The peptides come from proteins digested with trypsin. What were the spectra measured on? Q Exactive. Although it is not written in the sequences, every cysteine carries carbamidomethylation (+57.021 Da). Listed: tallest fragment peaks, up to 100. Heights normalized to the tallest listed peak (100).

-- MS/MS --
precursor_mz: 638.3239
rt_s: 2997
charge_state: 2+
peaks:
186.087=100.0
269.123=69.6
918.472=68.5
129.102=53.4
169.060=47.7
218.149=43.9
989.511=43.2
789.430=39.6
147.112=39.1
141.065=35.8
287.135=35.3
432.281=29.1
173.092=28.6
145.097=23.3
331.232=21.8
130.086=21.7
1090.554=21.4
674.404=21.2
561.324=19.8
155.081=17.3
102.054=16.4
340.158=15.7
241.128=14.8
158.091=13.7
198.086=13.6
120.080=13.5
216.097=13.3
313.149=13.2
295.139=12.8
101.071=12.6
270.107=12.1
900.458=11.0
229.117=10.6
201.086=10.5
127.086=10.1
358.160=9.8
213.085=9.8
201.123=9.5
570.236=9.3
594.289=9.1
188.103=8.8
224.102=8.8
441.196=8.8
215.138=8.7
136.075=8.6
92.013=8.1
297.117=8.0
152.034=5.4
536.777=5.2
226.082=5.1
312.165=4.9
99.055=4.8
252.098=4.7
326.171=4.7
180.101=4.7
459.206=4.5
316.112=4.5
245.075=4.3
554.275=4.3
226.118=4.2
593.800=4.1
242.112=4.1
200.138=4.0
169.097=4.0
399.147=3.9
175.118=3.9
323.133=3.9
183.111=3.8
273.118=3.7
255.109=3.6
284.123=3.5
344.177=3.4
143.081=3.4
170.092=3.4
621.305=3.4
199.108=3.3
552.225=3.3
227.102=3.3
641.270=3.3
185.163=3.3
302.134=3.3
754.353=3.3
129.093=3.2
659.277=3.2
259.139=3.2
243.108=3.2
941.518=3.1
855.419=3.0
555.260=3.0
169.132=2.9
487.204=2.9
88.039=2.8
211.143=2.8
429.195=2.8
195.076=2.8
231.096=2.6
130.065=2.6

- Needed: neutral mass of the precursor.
  Take the m/z, subtract 1.00728, multiply what remains by 2, and you get 1274.633 Da.

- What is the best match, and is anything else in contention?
  ANTAEDLETLAK
Confidence in the match: 99%

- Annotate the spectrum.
  88.039 immonium D | 102.054 immonium E | 129.102 y1-H2O | 130.086 y1-NH3 | 145.097 int. TA-CO | 147.112 y1 | 155.081 int. TA-H2O | 158.091 a2 | 169.060 b2-NH3 | 173.092 int. TA | 186.087 b2 | 188.103 int. NT-CO | 198.086 int. NT-H2O | 200.138 y2-H2O | 201.086 int. AE | 201.123 y2-NH3 | 213.085 int. ET-H2O | 215.138 int. TL | 216.097 int. NT | 218.149 y2 | 229.117 int. DL | 231.096 int. ET | 245.075 int. ED | 259.139 a3 | 269.123 b3-H2O | 270.107 b3-NH3 | 284.123 int. TAE-H2O | 287.135 b3 | 302.134 int. TAE | 316.112 int. AED | 331.232 y3 | 340.158 b4-H2O | 358.160 int. EDL | 429.195 int. AEDL | 432.281 y4 | 459.206 int. DLET | 487.204 int. EDLE | 536.777 y10-H2O^2 | 561.324 y5 | 593.800 y11-H2O^2 | 594.289 y11-NH3^2 | 674.404 y6 | 789.430 y7 | 900.458 y8-H2O | 918.472 y8 | 989.511 y9 | 1090.554 y10

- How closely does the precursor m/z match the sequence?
  The calculated value is m/z 638.3250, and the resulting error is -1.7 ppm.

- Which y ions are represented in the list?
  y1, y2, y3, y4, y5, y6, y7, y8, y9 and y10.

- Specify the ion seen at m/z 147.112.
  Identity of m/z 147.112: y1 - the last residue (K), charge 1+.